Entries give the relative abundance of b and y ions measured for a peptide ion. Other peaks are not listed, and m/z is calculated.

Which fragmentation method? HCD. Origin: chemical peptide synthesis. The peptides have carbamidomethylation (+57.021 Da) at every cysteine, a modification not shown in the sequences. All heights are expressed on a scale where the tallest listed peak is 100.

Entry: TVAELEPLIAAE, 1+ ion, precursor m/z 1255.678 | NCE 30
201.123/17 b2
219.098/9 y2
272.160/19 b3
401.203/40 b4
403.219/15 y4
514.287/37 b5
613.356/100 y6
643.330/35 b6
740.383/13 b7
853.467/16 b8
966.551/12 b9
1037.588/8 b10

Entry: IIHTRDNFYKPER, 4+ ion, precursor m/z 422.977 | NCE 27
175.119/4 y1
201.111/4 y3²⁺
227.175/3 b2
304.162/1 y2
364.234/1 b3
401.214/23 y3
425.730/2 b7²⁺
442.558/7 y10³⁺
477.246/4 y7²⁺
488.244/100 y11³⁺
499.264/3 b8²⁺
525.939/37 y12³⁺
529.309/6 y4
663.333/11 y10²⁺
692.373/3 y5
731.863/2 y11²⁺
997.521/1 b8

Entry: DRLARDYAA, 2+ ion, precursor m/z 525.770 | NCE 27
161.092/4 y2
272.135/3 b2
306.682/4 b5²⁺
364.196/35 b6²⁺
445.728/3 b7²⁺
468.257/100 y8²⁺
481.246/8 b8²⁺
666.321/3 y6
779.405/8 y7

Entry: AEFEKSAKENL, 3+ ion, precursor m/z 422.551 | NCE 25
132.102/14 y1
201.087/48 b2
246.145/3 y2
348.155/2 b3
375.187/1 y3
395.227/11 y7²⁺
459.748/8 y8²⁺
503.282/5 y4
533.282/100 y9²⁺
567.775/9 b10²⁺
574.320/4 y5
597.804/29 y10²⁺
661.352/19 y6
763.362/2 b7
789.446/13 y7

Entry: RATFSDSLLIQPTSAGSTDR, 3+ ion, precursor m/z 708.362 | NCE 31
175.119/10 y1
383.180/3 b7²⁺
439.722/4 b8²⁺
446.212/12 y9²⁺
476.262/1 b4
496.264/6 b9²⁺
535.247/10 y5
606.284/6 y6
678.321/7 b6
693.316/12 y7
765.353/16 b7
794.364/10 y8
878.437/48 b8
891.417/100 y9
917.471/2 b18²⁺
991.521/58 b9
1019.475/20 y10
1104.605/13 b10
1132.559/7 y11
1232.663/11 b11

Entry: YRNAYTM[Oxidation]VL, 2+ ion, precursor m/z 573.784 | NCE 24
132.102/10 y1
231.170/30 y2
320.172/3 b2
378.206/7 y3
385.185/3 b6²⁺
458.703/53 b7²⁺
479.253/7 y4
505.252/4 b4
508.237/34 b8²⁺
668.315/20 b5
769.363/19 b6
916.398/100 b7
1015.467/31 b8

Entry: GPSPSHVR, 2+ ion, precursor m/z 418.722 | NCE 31
155.081/40 b2
175.119/42 y1
242.114/14 b3
249.643/3 y4²⁺
274.187/4 y2
298.169/35 y5²⁺
341.685/7 y6²⁺
411.246/14 y3
498.278/19 y4
595.331/100 y5
682.363/65 y6

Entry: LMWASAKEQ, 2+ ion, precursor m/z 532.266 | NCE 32
147.076/30 y1
245.132/32 b2
276.119/7 y2
404.214/40 y3
410.203/5 y7²⁺
431.211/13 b3
475.251/29 y4
502.248/11 b4
562.283/100 y5
633.320/99 y6
819.400/92 y7
950.440/9 y8

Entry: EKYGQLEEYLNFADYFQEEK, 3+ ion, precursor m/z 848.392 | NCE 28
147.113/18 y1
258.145/6 b2
276.155/7 y2
405.198/7 y3
533.257/18 y4
606.288/6 b5
680.325/40 y5
684.328/8 b11²⁺
719.372/5 b6
757.862/5 b12²⁺
843.388/40 y6
958.415/100 y7
977.457/15 b8
1029.452/95 y8
1140.521/27 b9
1176.521/42 y9
1253.605/17 b10
1290.564/32 y10

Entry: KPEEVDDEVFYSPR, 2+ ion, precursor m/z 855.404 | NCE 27
226.155/60 b2
359.204/20 y3
583.309/20 b5
669.336/20 y5
698.336/20 b6
791.357/100 y13²⁺
813.362/20 b7
897.446/40 y7
1012.473/40 y8
1127.500/60 y9
1226.569/40 y10
1355.611/40 y11
1484.654/60 y12
1581.707/40 y13

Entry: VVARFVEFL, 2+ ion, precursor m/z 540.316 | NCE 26
132.102/26 y1
199.144/11 b2
279.170/40 y2
336.713/2 b6²⁺
401.235/8 b7²⁺
408.213/2 y3
426.282/2 b4
474.769/3 b8²⁺
573.351/3 b5
672.419/18 b6
801.462/100 b7
810.451/2 y6
881.488/41 y7
948.530/50 b8
980.556/6 y8

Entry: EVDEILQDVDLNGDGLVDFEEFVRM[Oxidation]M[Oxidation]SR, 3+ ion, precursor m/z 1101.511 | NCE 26
175.119/8 y1
229.118/9 b2
344.145/20 b3
473.188/97 b4
544.255/5 y8²⁺
586.272/68 b5
682.310/18 y10²⁺
699.356/27 b6
739.824/8 y11²⁺
789.358/8 y12²⁺
827.415/14 b7
874.411/55 y14²⁺
931.924/8 y15²⁺
942.441/14 b8
960.435/35 y16²⁺
1017.456/47 y17²⁺
1041.510/9 b9
1073.998/41 y18²⁺
1087.502/5 y8
1131.512/80 y19²⁺
1156.537/8 b10
1181.046/53 y20²⁺
1238.560/91 y21²⁺
1302.589/74 y22²⁺
1359.131/100 y23²⁺
1363.613/8 y10
1415.673/15 y24²⁺
1537.708/8 y26²⁺

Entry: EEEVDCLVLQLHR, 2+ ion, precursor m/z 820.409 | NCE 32
175.119/100 y1
259.092/96 b2
312.178/77 y2
388.135/89 b3
425.262/85 y3
487.203/9 b4
519.797/4 y8²⁺
553.320/51 y4
577.311/2 y9²⁺
602.230/11 b5
666.405/87 y5
762.261/6 b6
765.473/70 y6
875.345/9 b7
878.557/30 y7
974.414/4 b8
1038.588/28 y8
1153.615/45 y9
1252.683/9 y10
1381.726/4 y11